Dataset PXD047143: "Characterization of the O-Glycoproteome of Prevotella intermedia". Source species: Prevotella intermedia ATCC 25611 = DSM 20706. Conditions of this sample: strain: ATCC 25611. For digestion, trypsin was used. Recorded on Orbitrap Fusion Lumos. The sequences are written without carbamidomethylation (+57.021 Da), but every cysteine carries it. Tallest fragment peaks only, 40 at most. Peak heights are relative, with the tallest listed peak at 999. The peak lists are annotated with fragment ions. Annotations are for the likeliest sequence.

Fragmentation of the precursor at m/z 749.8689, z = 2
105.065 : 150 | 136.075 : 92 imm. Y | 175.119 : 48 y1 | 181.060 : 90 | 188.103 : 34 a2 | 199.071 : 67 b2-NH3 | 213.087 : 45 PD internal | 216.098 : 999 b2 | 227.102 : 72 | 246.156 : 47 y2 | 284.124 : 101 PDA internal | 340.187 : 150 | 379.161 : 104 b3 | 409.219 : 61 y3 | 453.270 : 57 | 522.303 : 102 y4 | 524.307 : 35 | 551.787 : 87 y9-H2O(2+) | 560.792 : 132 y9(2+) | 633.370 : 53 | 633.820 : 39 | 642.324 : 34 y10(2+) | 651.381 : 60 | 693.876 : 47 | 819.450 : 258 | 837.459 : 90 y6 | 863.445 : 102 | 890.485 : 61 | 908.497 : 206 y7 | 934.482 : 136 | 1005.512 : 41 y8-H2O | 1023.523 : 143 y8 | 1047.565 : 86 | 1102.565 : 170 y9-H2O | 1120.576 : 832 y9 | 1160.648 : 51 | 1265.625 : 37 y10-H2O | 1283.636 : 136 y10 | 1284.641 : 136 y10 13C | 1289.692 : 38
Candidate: SQYPDAW[Oxidation]LLYAR - 30%; else anything else - 70%
Precursor neutral mass: 1497.723 Da